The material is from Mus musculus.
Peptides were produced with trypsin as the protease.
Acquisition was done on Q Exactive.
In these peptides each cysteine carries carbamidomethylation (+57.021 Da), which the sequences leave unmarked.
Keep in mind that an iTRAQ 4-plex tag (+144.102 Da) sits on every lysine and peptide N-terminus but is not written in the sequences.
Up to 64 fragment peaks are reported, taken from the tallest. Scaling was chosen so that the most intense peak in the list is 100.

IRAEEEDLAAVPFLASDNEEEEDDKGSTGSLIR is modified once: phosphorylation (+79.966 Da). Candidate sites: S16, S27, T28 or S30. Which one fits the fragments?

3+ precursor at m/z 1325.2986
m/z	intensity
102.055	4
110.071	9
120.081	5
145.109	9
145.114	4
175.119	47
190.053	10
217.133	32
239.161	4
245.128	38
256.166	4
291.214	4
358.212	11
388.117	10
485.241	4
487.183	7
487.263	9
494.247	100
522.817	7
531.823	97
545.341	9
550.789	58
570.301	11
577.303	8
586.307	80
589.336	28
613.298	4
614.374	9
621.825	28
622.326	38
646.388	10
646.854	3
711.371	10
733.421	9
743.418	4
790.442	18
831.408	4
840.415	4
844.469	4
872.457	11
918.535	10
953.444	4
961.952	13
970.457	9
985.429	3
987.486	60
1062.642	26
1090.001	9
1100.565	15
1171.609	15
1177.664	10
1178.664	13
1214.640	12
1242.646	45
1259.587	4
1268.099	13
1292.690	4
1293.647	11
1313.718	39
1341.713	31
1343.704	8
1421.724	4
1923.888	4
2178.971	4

For y9++ at 531.823, y10++ at 589.336 and y9 at 1062.642, S16 gives a match and placement on S27 gives none. ion(s): y9++ at 531.823, y10++ at 589.336 and y9 at 1062.642 | fits: S16 | does not fit: T28. On the basis of y9++ at 531.823, y10++ at 589.336 and y9 at 1062.642, the site that fits is S16, not S30. It is on S16, making the peptide IRAEEEDLAAVPFLAS(+79.97)DNEEEEDDKGSTGSLIR.

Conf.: secure, 99%
Annotation: {"494.25": "b7++", "531.82": "y9++", "586.31": "b9++", "987.49": "b7", "550.79": "b8++", "175.12": "y1", "1242.65": "b10", "1313.72": "a11", "245.13": "int. PF", "622.33": "b10++ iso1", "217.13": "int. PF-CO", "1341.71": "b11", "621.83": "b10++", "589.34": "y10++", "1062.64": "y9", "790.44": "y8", "1100.57": "b8", "1171.61": "b9", "1178.66": "y10 iso1", "961.95": "y16++", "358.21": "y7-H2O++", "872.46": "b6", "646.39": "y6", "1177.66": "y10", "711.37": "y12++", "614.37": "b4", "733.42": "y7", "145.11": "tag ion", "970.46": "b7-NH3", "545.34": "y5", "577.30": "b9-H2O++", "522.82": "y9-H2O++", "120.08": "F immonium", "1421.72": "y12", "743.42": "b5", "1292.69": "y11", "844.47": "a6", "831.41": "y14-H2O++", "485.24": "b7-H2O++", "256.17": "int. LAA", "102.06": "E immonium", "953.44": "y16-NH3++", "840.42": "y14++", "646.85": "y11++"}